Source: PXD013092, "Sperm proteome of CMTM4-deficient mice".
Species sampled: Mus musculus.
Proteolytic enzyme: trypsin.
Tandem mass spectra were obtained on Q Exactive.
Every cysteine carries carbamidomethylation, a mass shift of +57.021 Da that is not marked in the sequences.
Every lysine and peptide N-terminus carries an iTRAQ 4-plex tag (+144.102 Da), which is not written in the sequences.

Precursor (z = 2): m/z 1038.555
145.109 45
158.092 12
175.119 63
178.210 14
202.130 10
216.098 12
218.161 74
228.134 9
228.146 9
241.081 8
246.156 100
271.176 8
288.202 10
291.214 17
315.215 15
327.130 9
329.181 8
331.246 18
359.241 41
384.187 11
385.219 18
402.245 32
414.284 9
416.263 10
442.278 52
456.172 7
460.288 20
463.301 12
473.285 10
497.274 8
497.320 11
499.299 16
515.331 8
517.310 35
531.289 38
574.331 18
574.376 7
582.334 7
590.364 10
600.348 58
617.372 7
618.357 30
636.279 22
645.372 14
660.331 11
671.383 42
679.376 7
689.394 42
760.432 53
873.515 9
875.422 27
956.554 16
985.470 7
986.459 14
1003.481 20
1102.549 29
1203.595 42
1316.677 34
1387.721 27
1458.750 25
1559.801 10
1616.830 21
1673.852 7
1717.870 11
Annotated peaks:
m/z 175.119: y1 +R
m/z 288.202: y2 +L
m/z 402.245: y3 +N
m/z 531.289: y4 +E
m/z 660.331: y5 +E
m/z 875.422: y7 +SQ
m/z 1003.481: y8 +Q
m/z 1102.549: y9 +V
m/z 1203.595: y10 +T
m/z 1316.677: y11 +L
m/z 1387.721: y12 +A
m/z 1458.750: y13 +A
m/z 1559.801: y14 +T
m/z 1616.830: y15 +G
m/z 1717.870: y16 +T
m/z 246.156: b1 +T
m/z 359.241: b2 +L
m/z 460.288: b3 +T
m/z 517.310: b4 +G
m/z 618.357: b5 +T
m/z 689.394: b6 +A
m/z 760.432: b7 +A
m/z 873.515: b8 +L
m/z 158.092: y1-NH3
m/z 271.176: y2-NH3
m/z 385.219: y3-NH3
m/z 985.470: y8-H2O
m/z 986.459: y8-NH3
m/z 442.278: b3-H2O
m/z 499.299: b4-H2O
m/z 600.348: b5-H2O
m/z 671.383: b6-H2O
m/z 956.554: b9-H2O
m/z 218.161: a1
m/z 331.246: a2
m/z 590.364: a5
m/z 216.098: QS internal
m/z 228.134: VQ internal
m/z 329.181: TVQ internal
m/z 145.109: intact tag
Peptide call: TLTGTAALTVQSQEENLR
Probability correct: 99%
Next best: none in contention
Theoretical neutral mass: 2075.0980 Da
Backbone bonds with an ion: 16 of 17
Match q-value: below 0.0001
Protein match: Leukotriene A-4 hydrolase (Lta4h, P24527)
Organism: Mus musculus
Measured neutral mass: 2075.095 Da